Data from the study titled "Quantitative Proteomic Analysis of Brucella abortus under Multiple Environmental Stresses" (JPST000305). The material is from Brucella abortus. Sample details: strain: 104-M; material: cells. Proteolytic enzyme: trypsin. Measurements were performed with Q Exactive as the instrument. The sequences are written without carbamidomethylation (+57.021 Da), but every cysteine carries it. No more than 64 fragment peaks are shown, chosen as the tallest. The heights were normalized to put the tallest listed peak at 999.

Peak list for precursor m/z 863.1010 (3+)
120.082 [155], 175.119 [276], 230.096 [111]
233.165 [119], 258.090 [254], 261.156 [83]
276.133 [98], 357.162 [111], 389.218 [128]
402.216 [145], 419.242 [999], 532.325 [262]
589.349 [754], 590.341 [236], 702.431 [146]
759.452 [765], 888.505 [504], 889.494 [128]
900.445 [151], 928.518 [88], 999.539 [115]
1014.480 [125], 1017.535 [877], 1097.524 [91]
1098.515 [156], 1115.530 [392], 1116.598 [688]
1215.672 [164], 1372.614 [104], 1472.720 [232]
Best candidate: LFQMSGHVNTPCVVEEGLGIPFR (prob. 0.99)
Modifications: only the fixed ones; Elemental formula: C115H179N31O33S2; Theoretical neutral mass: 2586.2723 Da; Intensity explained: 92%; Bonds covered: 15 of 22; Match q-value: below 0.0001; Protein match: NADH-quinone oxidoreductase subunit F (nuoF, Q57DU6); Protein's organism: Brucella abortus; Observed mass: 2586.281 Da
What each peak is: 120.08 imm. F; 175.12 y1; 230.10 PC-CO internal; 233.17 a2; 258.09 PC internal; 261.16 b2; 276.13 FQ internal; 357.16 PCV internal; 389.22 b3; 402.22 y3-NH3; 419.24 y3; 532.33 y4; 589.35 y5; 702.43 y6; 759.45 y7; 888.51 y8; 900.45 b8; 999.54 y9-H2O; 1014.48 b9; 1017.54 y9; 1097.52 b10-H2O; 1098.52 b10-NH3; 1115.53 b10; 1116.60 y10; 1215.67 y11; 1372.61 b12